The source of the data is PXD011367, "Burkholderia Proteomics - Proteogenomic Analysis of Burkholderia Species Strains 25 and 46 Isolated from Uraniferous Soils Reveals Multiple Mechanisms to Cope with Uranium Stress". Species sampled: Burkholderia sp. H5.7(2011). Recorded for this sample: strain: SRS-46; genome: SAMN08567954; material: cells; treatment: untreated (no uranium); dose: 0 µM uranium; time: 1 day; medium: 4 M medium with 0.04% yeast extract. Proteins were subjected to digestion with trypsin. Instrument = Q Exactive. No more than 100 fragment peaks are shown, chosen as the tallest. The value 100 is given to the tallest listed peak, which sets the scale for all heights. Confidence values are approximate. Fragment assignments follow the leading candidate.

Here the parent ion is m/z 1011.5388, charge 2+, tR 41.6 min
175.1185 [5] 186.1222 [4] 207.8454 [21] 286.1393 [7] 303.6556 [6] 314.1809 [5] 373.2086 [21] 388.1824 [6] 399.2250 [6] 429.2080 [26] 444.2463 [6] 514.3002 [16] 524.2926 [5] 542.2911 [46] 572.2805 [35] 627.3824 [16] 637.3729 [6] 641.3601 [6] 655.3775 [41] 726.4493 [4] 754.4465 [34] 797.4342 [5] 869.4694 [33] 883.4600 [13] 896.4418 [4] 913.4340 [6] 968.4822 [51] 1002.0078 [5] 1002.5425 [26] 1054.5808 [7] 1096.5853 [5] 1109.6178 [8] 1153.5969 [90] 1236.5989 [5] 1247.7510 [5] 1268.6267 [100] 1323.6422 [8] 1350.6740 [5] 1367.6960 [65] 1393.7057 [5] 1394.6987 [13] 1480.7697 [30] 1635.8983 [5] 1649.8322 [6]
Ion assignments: 175.1185 y_1 +R, 572.2805 y_4 +YFS, 968.4822 y_8, 1096.5853 y_9 +K, 1153.5969 y_10 +G, 1268.6267 y_11 +N(+0.98), 1367.6960 y_12 +V, 1480.7697 y_13 +I, 797.4342 y_14^2 +I, 883.4600 y_16^2 +GD, 314.1809 b_4, 429.2080 b_5 +D, 542.2911 b_6 +I, 655.3775 b_7 +I, 754.4465 b_8 +V, 869.4694 b_9 +N(+0.98), 1054.5808 b_11 +GK, 1350.6740 y_12-NH3, 637.3729 b_7-H2O, 514.3002 a_6, 627.3824 a_7, 726.4493 a_8, 1002.5425 precursor-H2O^2, 186.1222 int. GK, 286.1393 int. GDI, 399.2250 int. GDII
Sequence: AGKGDIIVN(+0.98)GKPIADYFSR (0.99)
Modified residues: deamidation on N9
Mass error: +2.4 ppm
Cleavages seen: 11 of 18
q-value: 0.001